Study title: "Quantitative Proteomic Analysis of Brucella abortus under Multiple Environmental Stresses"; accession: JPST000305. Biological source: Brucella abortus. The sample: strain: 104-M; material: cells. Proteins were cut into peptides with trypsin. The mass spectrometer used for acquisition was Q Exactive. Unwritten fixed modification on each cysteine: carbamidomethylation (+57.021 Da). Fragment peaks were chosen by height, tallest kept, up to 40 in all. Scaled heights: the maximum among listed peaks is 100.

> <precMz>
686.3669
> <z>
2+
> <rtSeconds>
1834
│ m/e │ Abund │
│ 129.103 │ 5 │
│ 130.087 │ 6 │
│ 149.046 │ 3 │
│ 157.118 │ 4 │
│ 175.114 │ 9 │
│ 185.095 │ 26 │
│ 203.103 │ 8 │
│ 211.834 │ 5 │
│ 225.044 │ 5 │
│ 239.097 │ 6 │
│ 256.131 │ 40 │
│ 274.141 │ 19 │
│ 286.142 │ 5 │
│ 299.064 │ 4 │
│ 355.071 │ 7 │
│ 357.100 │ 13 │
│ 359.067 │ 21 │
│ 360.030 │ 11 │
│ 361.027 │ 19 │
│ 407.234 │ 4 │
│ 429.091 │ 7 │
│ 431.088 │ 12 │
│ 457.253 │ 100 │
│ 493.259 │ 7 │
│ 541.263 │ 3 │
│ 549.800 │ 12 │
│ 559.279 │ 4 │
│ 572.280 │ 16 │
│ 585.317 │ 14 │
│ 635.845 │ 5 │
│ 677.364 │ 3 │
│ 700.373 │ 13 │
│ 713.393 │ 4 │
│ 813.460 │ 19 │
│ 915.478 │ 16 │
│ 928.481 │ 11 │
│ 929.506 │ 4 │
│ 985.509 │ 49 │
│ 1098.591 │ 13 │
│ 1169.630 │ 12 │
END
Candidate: TTALGDLKDPNAR 0.99
Modified residues: none | Monoisotopic mass: 1370.7154 Da | Mass error: +2.8 ppm | Bond coverage: 9 of 12 | Source protein: Ubiquinol-cytochrome c reductase iron-sulfur subunit (BruAb1_1532, F8WJT4) | Protein positions: 87-99 | Order not shown by the fragments: P10-R13
Assignments: y4 457.253, y9 985.509, b3-H2O 256.131, b2-H2O 185.095, b3 274.141, y7 813.460, y5 572.280, b9 915.478, y11++ 585.317, y6 700.373, y10 1098.591, y10++ 549.800, y11 1169.630, y8 928.481, b2 203.103, y9++ 493.259, y12++ 635.845, internal LGD 286.142, b6 559.279, y7++ 407.234, b6-H2O 541.263, precursor-H2O++ 677.364